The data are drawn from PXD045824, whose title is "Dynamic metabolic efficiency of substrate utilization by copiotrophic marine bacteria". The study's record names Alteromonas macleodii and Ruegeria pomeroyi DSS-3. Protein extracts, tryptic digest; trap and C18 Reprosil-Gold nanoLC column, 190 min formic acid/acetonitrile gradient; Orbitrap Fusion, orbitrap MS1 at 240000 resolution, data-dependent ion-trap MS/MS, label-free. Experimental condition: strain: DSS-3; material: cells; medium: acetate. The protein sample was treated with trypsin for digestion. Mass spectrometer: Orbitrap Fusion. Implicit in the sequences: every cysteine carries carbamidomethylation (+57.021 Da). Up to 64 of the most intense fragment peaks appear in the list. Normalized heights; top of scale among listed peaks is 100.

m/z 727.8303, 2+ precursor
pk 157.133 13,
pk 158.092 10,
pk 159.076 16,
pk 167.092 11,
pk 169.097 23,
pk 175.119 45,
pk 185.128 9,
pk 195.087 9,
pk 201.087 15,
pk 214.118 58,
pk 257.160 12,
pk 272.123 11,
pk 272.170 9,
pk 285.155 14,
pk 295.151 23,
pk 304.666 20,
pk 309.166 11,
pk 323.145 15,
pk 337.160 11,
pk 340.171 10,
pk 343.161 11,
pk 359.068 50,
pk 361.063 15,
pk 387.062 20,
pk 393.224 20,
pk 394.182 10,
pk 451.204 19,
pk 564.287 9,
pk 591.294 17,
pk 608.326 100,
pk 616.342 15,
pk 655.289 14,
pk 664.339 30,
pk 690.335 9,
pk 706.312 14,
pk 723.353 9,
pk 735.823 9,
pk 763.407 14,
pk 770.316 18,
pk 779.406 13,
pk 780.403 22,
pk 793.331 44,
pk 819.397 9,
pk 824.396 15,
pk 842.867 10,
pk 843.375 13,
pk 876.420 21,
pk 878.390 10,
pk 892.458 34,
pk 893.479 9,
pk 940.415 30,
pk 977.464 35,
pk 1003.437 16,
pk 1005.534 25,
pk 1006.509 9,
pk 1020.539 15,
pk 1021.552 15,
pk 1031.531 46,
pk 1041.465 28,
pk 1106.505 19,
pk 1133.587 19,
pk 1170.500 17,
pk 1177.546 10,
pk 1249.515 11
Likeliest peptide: AAAAETGLDM(+15.99)DFAR
Match probability: 99%
PTMs: oxidation on M10 | Monoisotopic mass: 1453.6507 Da | Matched intensity: 32% | Species: Ruegeria pomeroyi
Marked peaks:
b3+: 214.118
y1+: 175.119
y9-CH4SO+: 977.464
y8+: 940.415
y9+: 1041.465
y8-CH4SO+: 876.420
y3+: 393.224
y10-CH4SO+: 1106.505
y6+: 770.316
y10+: 1170.500
b4+: 285.155
y5+: 655.289
y6-CH4SO+: 706.312
a4+: 257.160
internal AAE: 272.123
internal AAAE: 343.161
y11-CH4SO+: 1177.546
y1-NH3+: 158.092
y7-CH4SO+: 819.397
Probable second peptide in the scan: AGGHQIEVPFTSGR [z=2] - b4+ 323.145, b5+ 451.204, b6+ 564.287, y6+ 664.339, y7+ 763.407, y9+ 1005.534, y10+ 1133.587